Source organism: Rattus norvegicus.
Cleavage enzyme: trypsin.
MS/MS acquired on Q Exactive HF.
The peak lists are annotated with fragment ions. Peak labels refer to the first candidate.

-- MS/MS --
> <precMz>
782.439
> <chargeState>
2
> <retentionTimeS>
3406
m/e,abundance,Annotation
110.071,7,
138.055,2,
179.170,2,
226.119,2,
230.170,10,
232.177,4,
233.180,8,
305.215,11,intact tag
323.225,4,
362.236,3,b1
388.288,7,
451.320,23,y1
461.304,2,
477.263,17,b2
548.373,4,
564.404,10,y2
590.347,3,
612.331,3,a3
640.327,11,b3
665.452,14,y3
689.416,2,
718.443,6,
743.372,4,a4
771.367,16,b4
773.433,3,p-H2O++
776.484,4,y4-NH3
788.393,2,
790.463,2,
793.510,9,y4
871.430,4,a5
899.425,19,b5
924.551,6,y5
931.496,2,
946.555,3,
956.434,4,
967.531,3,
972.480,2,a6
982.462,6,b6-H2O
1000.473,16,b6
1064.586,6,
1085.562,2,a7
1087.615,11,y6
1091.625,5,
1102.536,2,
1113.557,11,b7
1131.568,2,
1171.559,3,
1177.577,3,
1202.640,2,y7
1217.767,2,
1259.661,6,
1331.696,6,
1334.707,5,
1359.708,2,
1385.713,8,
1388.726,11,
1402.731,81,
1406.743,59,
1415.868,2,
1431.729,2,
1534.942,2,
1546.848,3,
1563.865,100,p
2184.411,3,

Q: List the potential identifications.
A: [+304.2071]-GDYMQTLK[+304.2071] (secure, 99%)